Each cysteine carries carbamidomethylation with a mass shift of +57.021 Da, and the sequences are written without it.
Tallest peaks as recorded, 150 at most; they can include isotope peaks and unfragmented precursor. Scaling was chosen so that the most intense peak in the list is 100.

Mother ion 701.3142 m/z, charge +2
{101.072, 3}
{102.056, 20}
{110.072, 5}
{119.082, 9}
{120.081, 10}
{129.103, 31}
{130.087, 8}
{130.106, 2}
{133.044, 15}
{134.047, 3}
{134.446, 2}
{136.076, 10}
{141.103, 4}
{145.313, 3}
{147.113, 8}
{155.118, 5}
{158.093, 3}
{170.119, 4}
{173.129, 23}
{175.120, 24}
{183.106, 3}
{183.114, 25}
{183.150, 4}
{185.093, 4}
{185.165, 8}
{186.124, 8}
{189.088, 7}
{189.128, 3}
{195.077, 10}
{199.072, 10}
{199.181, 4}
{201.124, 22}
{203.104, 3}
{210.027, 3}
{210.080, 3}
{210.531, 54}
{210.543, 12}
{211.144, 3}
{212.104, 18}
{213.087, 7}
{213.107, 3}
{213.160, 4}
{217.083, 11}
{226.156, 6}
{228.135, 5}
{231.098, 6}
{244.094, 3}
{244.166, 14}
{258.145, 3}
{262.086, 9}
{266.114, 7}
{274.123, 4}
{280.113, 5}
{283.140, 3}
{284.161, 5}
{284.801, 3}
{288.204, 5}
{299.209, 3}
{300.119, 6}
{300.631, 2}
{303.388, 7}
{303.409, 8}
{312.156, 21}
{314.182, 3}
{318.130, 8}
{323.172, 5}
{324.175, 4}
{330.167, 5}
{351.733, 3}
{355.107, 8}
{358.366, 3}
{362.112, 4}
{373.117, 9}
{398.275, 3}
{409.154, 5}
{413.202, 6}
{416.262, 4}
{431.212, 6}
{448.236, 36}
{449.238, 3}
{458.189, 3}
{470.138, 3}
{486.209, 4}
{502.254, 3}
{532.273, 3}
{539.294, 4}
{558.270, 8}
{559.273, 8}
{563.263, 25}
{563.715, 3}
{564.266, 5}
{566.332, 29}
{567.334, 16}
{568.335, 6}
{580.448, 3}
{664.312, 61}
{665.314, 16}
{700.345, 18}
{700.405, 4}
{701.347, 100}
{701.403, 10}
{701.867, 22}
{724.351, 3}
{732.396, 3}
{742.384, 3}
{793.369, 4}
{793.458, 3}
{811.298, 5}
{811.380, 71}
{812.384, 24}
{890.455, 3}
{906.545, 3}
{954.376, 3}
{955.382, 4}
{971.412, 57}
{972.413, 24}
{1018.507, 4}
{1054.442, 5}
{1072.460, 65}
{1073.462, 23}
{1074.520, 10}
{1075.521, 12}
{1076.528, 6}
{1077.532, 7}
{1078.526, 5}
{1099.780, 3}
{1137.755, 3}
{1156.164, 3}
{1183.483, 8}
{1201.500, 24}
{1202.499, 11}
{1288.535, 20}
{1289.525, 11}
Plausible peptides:
#1 LSETCFTDCIR - 99%
Theoretical neutral mass: 1400.6064 Da
Mass error: +5.3 ppm
Share of listed intensity explained: 52%
Cleavages seen: 10 of 10
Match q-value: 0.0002
From protein: Mitochondrial import inner membrane translocase subunit Tim9 (Tim9a, Q9VYD7)
Residues: 31-41
Measured neutral mass: 1400.614 Da
Order taken from the database: none
Peak assignments:
175.12 y1 +R
288.20 y2 +I
448.24 y3 +C
563.26 y4 +D
664.31 y5 +T
811.38 y6 +F
971.41 y7 +C
486.21 y7++
1072.46 y8 +T
1201.50 y9 +E
1288.54 y10 +S
201.12 b2 +LS
330.17 b3 +E
431.21 b4 +T
158.09 y1-NH3
793.37 y6-H2O
1054.44 y8-H2O
1183.48 y9-H2O
183.11 b2-H2O
312.16 b3-H2O
413.20 b4-H2O
173.13 a2
189.09 internal SE-CO
199.07 internal SE-H2O
203.10 internal ET-CO
213.09 internal ET-H2O
217.08 internal SE
231.10 internal ET
262.09 internal TC
274.12 internal CI
300.12 internal SET-H2O
318.13 internal SET
409.15 internal TCF
102.06 Imm-E
120.08 Imm-F
133.04 Imm-C(cam)
134.05 Imm-C(cam) M+1
449.24 y3 M+1
564.27 y4 M+1
665.31 y5 M+1
812.38 y6 M+1
972.41 y7 M+1
1073.46 y8 M+1
1202.50 y9 M+1
Probable co-eluting peptide: NSCMINIPPGAPK/2 at m/z 699.85, with y1 147.11, y2 244.17, b3 362.11, y6 566.33, y8 793.46, y9 906.55

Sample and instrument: Source species: Drosophila melanogaster. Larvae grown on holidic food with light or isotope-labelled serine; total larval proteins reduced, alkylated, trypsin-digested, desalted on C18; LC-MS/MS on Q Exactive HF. Proteins were cut into peptides with trypsin. Ion dissociation was performed by HCD.